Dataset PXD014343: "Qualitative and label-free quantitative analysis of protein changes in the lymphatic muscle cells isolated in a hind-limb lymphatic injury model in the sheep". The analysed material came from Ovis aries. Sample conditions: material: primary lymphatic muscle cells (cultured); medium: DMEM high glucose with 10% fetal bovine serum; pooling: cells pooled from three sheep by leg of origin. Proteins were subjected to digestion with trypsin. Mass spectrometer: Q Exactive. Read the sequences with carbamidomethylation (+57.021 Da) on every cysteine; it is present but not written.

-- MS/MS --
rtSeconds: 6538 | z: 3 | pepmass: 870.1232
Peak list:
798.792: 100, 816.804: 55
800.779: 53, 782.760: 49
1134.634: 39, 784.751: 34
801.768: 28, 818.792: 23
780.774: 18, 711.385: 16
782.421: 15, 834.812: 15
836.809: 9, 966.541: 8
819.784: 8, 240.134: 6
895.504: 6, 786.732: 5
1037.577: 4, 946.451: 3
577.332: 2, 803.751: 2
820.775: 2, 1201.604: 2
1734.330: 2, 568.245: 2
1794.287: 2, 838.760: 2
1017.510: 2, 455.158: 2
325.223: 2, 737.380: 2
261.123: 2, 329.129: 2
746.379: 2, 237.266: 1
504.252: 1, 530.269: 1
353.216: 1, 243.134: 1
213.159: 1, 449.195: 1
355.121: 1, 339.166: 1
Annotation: y_5+ 711.385 | y_6+ +A 782.421 | y_7+ +L 895.504 | y_8+ +A 966.541 | y_9+ +A 1037.577 | y_10+ +P 1134.634 | b_5+ 504.252 | b_7+ +LE 746.379 | b_9+ +AE 946.451 | b_12+ +LAA 1201.604
Rank 1: FGEGLLEAELAALCPAALAPYYLR 90%
Modified residues: only the fixed ones; Error: +2.7 ppm; Share of listed intensity explained: 18%; Precursor neutral mass: 2607.348 Da